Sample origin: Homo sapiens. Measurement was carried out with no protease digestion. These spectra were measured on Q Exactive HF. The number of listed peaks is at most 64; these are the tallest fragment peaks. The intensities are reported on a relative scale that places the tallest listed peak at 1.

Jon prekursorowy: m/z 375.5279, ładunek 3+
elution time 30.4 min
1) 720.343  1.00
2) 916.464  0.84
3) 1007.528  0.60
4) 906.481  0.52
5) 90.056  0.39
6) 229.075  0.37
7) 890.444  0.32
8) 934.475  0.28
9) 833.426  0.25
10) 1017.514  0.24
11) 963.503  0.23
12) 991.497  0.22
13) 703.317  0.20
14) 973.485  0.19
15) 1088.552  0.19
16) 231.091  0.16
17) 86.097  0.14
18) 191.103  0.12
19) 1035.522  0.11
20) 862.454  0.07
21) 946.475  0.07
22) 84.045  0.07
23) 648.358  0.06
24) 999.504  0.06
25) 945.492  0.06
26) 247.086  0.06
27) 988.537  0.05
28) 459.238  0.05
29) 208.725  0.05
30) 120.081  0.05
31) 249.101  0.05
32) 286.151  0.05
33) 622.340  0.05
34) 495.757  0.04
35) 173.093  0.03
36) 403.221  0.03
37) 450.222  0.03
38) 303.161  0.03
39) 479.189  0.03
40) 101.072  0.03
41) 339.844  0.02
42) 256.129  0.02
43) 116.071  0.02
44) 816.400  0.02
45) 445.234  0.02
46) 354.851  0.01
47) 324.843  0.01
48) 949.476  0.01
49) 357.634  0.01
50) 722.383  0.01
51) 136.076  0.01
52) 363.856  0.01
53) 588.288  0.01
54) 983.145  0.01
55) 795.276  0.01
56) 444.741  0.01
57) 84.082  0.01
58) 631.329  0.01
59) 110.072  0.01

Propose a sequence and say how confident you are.
REYRDLTTA (99%)

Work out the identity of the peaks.
84.045 (Imm-E-H2O) | 86.097 (Imm-L/I) | 90.056 (y1) | 136.076 (Imm-Y) | 173.093 (y2-H2O) | 191.103 (y2) | 286.151 (b2) | 303.161 (b4^2+) | 588.288 (b4-NH3) | 703.317 (b5-NH3) | 720.343 (b5) | 816.400 (b6-NH3) | 833.426 (b6) | 906.481 (a7) | 916.464 (b7-H2O) | 934.475 (b7) | 1007.528 (a8) | 1017.514 (b8-H2O) | 1035.522 (b8)